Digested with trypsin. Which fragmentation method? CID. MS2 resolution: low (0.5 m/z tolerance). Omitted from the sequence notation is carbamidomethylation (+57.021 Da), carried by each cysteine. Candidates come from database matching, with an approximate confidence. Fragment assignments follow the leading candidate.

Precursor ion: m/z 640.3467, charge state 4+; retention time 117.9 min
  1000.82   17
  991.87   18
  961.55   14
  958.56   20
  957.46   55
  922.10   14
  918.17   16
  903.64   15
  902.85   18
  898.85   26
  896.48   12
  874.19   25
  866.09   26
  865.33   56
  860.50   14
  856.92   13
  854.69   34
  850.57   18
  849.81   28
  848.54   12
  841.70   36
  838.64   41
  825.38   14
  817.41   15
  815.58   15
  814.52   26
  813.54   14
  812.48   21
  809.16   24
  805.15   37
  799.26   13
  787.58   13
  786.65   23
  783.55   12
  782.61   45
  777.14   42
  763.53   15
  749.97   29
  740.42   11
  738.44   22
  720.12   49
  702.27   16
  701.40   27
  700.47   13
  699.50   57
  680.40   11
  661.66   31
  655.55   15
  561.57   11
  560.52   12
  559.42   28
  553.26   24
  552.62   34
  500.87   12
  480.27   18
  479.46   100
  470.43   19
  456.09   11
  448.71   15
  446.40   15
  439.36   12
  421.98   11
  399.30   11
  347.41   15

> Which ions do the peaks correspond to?
y3 +LSK at 347.41 | y4 +V at 446.40 | y5 +I at 559.42 | y7 +GM[Oxidation] at 763.53 | y14 2+ at 817.41 | y15 2+ +I at 874.19 | b7 at 699.50 | b8 +L at 812.48 | b12 2+ at 655.55 | b13 2+ +E at 720.12 | b14 2+ +N at 777.14 | b15 2+ +E at 841.70 | b18 2+ +NGM[Oxidation] at 1000.82 | y8-NH3 at 860.50 | y5 isotope at 560.52 | b7 isotope at 700.47 | b8 isotope at 813.54

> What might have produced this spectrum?
AGDKVEVLIDRIENENGM[Oxidation]IVLSK 99%

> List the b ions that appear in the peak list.
b7, b8, b12, b13, b14, b15 and b18.

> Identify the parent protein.
Small ribosomal subunit protein bS1 (AZI86_17715, A0A150WFZ1, Bdellovibrio bacteriovorus), residues 76 to 98 (shared; other genes: 2).

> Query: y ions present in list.
y3, y4, y5, y7, y14 and y15.